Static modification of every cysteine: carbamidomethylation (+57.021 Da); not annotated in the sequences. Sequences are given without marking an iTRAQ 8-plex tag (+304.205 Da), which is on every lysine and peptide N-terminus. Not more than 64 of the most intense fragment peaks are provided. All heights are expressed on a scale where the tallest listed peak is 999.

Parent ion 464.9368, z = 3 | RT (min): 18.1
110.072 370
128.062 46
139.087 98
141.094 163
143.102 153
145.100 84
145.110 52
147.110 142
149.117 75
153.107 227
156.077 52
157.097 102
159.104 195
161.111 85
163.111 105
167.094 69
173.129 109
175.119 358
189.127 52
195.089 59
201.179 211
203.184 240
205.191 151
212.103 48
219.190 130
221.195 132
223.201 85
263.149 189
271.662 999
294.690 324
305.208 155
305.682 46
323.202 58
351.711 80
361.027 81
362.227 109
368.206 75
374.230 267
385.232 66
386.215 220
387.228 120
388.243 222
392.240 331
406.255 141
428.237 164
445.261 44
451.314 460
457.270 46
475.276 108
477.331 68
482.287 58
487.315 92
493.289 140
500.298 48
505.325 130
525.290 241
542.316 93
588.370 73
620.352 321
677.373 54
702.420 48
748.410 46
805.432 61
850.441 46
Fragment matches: 451.314 y1 | 588.370 y2 | 294.690 y2++ | 323.202 y3++ | 702.420 y4 | 351.711 y4++ | 387.228 y5++ | 392.240 b1 | 505.325 b2 | 620.352 b3 | 748.410 b5 | 805.432 b6 | 487.315 b2-H2O | 477.331 a2 | 110.072 imm. H
Candidate: SIN[Deamidated]AGGHK - very high, 99%
Mods: deamidation on N3
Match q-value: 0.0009
Observed mass: 1391.789 Da
Order not shown by the fragments: none

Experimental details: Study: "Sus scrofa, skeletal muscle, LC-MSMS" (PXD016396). organism=Sus scrofa domesticus. The sample: run type: fraction series; strain: Duroc x Landrace x Large White crossbred; material: longissimus dorsi skeletal muscle; multiplexed diets: control (1.31% lysine), lysine deficiency (0.83% lysine), lysine rescue, pooled reference; fraction: 8. The proteins were cleaved with trypsin. Mass spectrometer Orbitrap Fusion, fragmentation HCD.